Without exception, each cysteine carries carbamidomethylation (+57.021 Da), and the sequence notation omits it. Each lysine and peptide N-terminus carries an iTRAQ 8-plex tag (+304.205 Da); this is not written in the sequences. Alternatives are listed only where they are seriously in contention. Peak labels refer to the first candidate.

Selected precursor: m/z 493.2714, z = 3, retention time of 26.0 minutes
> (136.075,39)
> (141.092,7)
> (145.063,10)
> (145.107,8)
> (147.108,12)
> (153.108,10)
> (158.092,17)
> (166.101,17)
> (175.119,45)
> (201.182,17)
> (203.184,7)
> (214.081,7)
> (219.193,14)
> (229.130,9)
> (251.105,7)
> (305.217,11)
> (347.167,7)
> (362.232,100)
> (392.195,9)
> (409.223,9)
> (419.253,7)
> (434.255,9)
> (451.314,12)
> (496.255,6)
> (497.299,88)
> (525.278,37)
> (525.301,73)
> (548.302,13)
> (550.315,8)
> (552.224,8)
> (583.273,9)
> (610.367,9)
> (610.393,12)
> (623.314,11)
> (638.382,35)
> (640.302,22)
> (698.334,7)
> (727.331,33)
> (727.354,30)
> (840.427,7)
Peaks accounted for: 175.119 is y1+, 409.223 is y3+, 496.255 is y4+, 583.273 is y5+, 640.302 is y6+, 727.331 is y7+, 840.427 is y8+, 362.232 is b1+, 525.301 is b2+, 638.382 is b3+, 158.092 is y1-NH3+, 229.130 is y2-NH3+, 392.195 is y3-NH3+, 497.299 is a2+, 610.393 is a3+, 136.075 is imm. Y
ID: GYLISGSSYAR (confidence 99%)
Mods: only the fixed ones
Formula: C59[13C]7H104N17[15N]O20
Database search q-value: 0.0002
From protein: TATA-binding protein interacting (TIP20) domain-containing protein (CAND1, A0ABI7XIP5)
Species: Felis catus
Precursor neutral mass: 1476.792 Da
Residues whose order the peaks leave open: Y9-A10

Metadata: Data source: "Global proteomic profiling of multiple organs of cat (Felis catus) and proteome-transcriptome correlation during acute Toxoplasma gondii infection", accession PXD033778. Sampled organism(s): Felis catus. Sample conditions: time: 7 days post-infection. Digestion of the proteins employed trypsin. The mass spectrometer was TripleTOF 5600.